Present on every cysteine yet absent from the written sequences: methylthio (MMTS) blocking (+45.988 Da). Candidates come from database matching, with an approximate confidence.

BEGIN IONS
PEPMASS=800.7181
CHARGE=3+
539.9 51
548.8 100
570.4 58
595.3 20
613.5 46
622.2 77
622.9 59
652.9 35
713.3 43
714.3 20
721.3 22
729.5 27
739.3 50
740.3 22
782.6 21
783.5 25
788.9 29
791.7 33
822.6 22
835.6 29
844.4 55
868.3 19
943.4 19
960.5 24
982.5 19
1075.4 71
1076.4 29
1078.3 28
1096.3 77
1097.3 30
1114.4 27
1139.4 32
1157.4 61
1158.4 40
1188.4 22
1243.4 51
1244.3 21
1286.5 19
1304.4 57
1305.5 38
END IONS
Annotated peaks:
595.3 → y5
739.3 → y7
868.3 → y8
1096.3 → y10
548.8 → y10++
1243.4 → y11
622.2 → y11++
729.5 → y13++
844.4 → y15++
713.3 → b7
943.4 → b9
1157.4 → b11
1304.4 → b12
652.9 → b12++
982.5 → b19++
1078.3 → y10-H2O
570.4 → b11-H2O++
1286.5 → b12-H2O
714.3 → b7 M+1
740.3 → y7 M+1
1097.3 → y10 M+1
1158.4 → b11 M+1
1244.3 → y11 M+1
1305.5 → b12 M+1
Top candidate: LGSENLVTETIFPMEGSGTDFR
Confidence: 0.90
Explained intensity: 65%
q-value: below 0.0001
Protein match: NADH-ubiquinone oxidoreductase 75 kDa subunit, mitochondrial (BEMITA_LOCUS10417, A0A9P0AHB5)
Location: 366-387
Protein's organism: Bemisia tabaci
Precursor neutral mass: 2399.132 Da
Order taken from the database: L1-V7, T8-E9, T10-I11, P13-M14, G16-S17, G18-T19, D20-R22

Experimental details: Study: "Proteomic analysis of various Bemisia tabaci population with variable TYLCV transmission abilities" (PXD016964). The sample was obtained from Bemisia tabaci. Experimental condition: material: whole adult insects; medium: cotton seedlings. Cleavage enzyme: trypsin. Instrument of acquisition: LTQ Orbitrap Velos. MS2 resolution: low (0.5 m/z tolerance).